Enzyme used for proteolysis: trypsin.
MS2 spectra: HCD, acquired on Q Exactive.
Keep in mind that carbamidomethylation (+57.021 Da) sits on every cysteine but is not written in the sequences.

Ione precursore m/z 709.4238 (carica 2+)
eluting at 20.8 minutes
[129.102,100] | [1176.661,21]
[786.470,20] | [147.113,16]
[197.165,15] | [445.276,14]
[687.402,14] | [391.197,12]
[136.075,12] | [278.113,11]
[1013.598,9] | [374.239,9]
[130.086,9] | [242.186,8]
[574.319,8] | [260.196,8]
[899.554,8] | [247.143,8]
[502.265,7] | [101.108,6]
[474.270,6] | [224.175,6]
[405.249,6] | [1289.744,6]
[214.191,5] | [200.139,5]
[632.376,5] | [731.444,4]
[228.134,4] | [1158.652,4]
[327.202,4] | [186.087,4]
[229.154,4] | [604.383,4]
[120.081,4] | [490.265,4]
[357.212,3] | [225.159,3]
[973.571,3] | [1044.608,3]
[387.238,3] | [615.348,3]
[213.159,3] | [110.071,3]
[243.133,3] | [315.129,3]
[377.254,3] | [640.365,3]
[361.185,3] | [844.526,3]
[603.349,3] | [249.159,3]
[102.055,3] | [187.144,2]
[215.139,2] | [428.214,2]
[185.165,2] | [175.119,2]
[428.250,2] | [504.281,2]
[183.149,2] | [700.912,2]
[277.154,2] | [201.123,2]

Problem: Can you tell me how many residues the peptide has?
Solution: The peptide is 12 residues long.

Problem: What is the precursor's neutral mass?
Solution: Using (m/z − 1.00728) × 2, the mass is 1416.833 Da.

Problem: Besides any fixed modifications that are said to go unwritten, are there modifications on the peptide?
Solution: Negative.

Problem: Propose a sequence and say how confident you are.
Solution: KIYNIVLEANLK, 0.99

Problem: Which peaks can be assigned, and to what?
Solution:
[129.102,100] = y1-H2O | [1176.661,21] = y10
[786.470,20] = y7 | [147.113,16] = y1
[197.165,15] = unassigned | [445.276,14] = y4
[687.402,14] = y6 | [391.197,12] = int(IYN)
[136.075,12] = imm Y | [278.113,11] = int(YN)
[1013.598,9] = y9 | [374.239,9] = y3
[130.086,9] = y1-NH3 | [242.186,8] = b2
[574.319,8] = y5 | [260.196,8] = y2
[899.554,8] = y8 | [247.143,8] = unassigned
[502.265,7] = b4-NH3 | [101.108,6] = a1
[474.270,6] = unassigned | [224.175,6] = b2-H2O
[405.249,6] = b3 | [1289.744,6] = y11
[214.191,5] = a2 | [200.139,5] = int(NI-CO)
[632.376,5] = b5 | [731.444,4] = b6
[228.134,4] = int(NI) | [1158.652,4] = b10
[327.202,4] = int(NIV) | [186.087,4] = int(AN)
[229.154,4] = unassigned | [604.383,4] = a5
[120.081,4] = unassigned | [490.265,4] = int(YNIV)
[357.212,3] = y3-NH3 | [225.159,3] = b2-NH3
[973.571,3] = b8 | [1044.608,3] = b9
[387.238,3] = b3-H2O | [615.348,3] = b5-NH3
[213.159,3] = int(IV) | [110.071,3] = unassigned
[243.133,3] = int(LE) | [315.129,3] = int(EAN)
[377.254,3] = a3 | [640.365,3] = unassigned
[361.185,3] = unassigned | [844.526,3] = b7
[603.349,3] = unassigned | [249.159,3] = int(IY-CO)
[102.055,3] = imm E | [187.144,2] = unassigned
[215.139,2] = int(LE-CO) | [428.214,2] = int(LEAN)
[185.165,2] = int(IV-CO) | [175.119,2] = unassigned
[428.250,2] = y4-NH3 | [504.281,2] = int(IYNI)
[183.149,2] = unassigned | [700.912,2] = precursor-NH3²⁺
[277.154,2] = int(IY) | [201.123,2] = unassigned

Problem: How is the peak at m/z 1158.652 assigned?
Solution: m/z 1158.652 corresponds to b10, i.e. the first 10 residues (KIYNIVLEAN), charge 1+.

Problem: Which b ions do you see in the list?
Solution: b2, b3, b5, b6, b7, b8, b9 and b10.